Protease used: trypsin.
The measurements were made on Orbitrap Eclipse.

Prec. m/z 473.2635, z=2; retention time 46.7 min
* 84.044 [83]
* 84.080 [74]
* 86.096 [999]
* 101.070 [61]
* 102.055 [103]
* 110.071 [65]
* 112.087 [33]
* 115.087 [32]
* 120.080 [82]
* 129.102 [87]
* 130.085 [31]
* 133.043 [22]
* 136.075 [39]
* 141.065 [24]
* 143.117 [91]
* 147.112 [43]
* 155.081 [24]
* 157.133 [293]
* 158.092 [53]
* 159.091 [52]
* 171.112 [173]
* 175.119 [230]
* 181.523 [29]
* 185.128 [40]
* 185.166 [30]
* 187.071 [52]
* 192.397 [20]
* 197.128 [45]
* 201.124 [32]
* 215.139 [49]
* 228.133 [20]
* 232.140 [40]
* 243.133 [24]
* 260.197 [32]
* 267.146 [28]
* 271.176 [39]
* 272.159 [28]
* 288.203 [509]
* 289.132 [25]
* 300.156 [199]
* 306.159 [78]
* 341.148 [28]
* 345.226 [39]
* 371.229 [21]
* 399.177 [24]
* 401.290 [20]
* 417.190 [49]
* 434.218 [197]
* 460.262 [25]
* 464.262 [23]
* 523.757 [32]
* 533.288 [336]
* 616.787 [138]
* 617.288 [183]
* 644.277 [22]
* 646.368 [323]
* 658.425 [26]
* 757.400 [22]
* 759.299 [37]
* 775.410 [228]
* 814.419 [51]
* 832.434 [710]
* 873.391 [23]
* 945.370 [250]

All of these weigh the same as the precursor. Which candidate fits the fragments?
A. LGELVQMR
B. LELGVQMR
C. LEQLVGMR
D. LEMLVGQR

LGELVQMR, candidate A. Per candidate, the matched b and y ions number 10 for A, 7 for B, 4 for C and 3 for D.

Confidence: secure
Assignments: 175.119: y(1); 306.159: y(2); 434.218: y(3); 533.288: y(4); 267.146: y(4)(2+); 646.368: y(5); 775.410: y(6); 832.434: y(7); 171.112: b(2); 300.156: b(3); 158.092: y(1)-NH3; 289.132: y(2)-NH3; 417.190: y(3)-NH3; 757.400: y(6)-H2O; 814.419: y(7)-H2O; 143.117: a(2); 272.159: a(3); 464.262: prec-H2O(2+); 187.071: int. GE; 215.139: int. EL-CO; 228.133: int. VQ; 243.133: int. EL; 84.044: Imm-E-H2O; 86.096: Imm-L/I; 101.070: Imm-Q; 102.055: Imm-E; 112.087: Imm-R-NH3